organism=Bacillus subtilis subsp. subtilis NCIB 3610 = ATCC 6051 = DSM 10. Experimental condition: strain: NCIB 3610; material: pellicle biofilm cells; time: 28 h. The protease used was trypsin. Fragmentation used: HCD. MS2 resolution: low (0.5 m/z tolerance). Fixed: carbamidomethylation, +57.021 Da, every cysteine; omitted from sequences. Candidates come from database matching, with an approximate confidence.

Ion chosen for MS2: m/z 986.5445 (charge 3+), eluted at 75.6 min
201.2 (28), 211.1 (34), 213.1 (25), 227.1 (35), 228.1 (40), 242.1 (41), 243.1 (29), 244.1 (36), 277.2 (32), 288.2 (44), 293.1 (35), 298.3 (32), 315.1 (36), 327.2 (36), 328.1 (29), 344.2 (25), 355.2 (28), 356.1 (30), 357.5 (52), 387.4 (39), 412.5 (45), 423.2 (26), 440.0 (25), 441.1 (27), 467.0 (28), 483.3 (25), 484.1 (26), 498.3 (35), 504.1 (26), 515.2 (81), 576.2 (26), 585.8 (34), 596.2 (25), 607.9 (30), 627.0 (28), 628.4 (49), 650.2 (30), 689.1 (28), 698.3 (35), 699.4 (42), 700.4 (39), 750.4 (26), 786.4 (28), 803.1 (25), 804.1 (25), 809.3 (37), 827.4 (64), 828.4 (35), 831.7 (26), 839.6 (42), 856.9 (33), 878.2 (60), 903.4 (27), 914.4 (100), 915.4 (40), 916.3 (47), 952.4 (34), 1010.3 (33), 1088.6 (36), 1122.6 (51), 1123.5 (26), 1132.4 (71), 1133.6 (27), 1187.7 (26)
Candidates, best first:
- LAGLQLQDIGLFELNEAFASQAIQVIR: 99%
Monoisotopic mass: 2956.6022 Da; Intensity explained: 40%; Bond coverage: 16 of 26; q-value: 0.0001; From protein: 3-ketoacyl-CoA thiolase (fadA, O32177); Location: 301-327; Stretches of unproven order: L1-G3, Q7-D8, G10-L11, F12-E16, F18-A19, I26-R27
Explained peaks:
  288.2 y2
  387.4 y3
  515.2 y4
  628.4 y5
  699.4 y6
  827.4 y7
  914.4 y8
  1132.4 y10
  242.1 b3
  355.2 b4
  483.3 b5
  596.2 b6
  839.6 b8
  952.4 b9
  1122.6 b11
  878.2 b16^2
  828.4 y7 isotope
  915.4 y8 isotope
  1123.5 b11 isotope
  1133.6 y10 isotope